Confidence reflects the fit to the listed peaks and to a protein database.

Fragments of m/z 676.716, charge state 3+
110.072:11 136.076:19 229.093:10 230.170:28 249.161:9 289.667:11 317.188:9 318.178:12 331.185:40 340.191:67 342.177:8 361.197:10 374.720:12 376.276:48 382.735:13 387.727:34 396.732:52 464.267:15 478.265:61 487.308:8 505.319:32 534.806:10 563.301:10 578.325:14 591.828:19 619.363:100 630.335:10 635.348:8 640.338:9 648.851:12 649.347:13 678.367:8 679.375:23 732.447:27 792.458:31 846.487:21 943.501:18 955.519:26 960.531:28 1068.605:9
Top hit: [TMT6plex]-PNHTIYINNLNEK[TMT6plex]
Est. probability: 99%
Modified residues: a TMT 6/10/11-plex tag on the N-terminus and a TMT 6/10/11-plex tag on K13; Formula: C85[13C]8H148N22[15N]2O26; Monoisotopic mass: 2027.1206 Da; Intensity explained: 87%; Cleavages seen: 10 of 12; Protein match: U1 small nuclear ribonucleoprotein A (Snrpa, A0A9K3Y6T2); Position in protein: 8-20; Protein's organism: Rattus norvegicus; Observed mass: 2027.126 Da; Order taken from the database: P1-H3
Fragment ions:
ion	m/z
imm. H	110.07
imm. Y	136.08
int NN	229.09
tag ion	230.17
b3++	289.67
b4-H2O++	331.19
b4++	340.19
int INN	342.18
y1	376.28
b5-H2O++	387.73
b5++	396.73
b6++	478.27
y2-H2O	487.31
y2	505.32
b7++	534.81
b3	578.33
b8++	591.83
y3	619.36
b9-NH3++	640.34
b9++	648.85
b9++ 13C	649.35
b4	679.38
y4	732.45
b5	792.46
y5	846.49
y6-NH3	943.50
b6	955.52
y6	960.53
b7	1068.61

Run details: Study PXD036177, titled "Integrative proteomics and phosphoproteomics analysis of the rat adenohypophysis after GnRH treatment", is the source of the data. The sample was sourced from Rattus norvegicus. The sample: material: adenohypophysis; multiplexed conditions: negative control and GnRH (gonadorelin) treated. The sample was digested using trypsin. Acquisition: HCD on Q Exactive HF.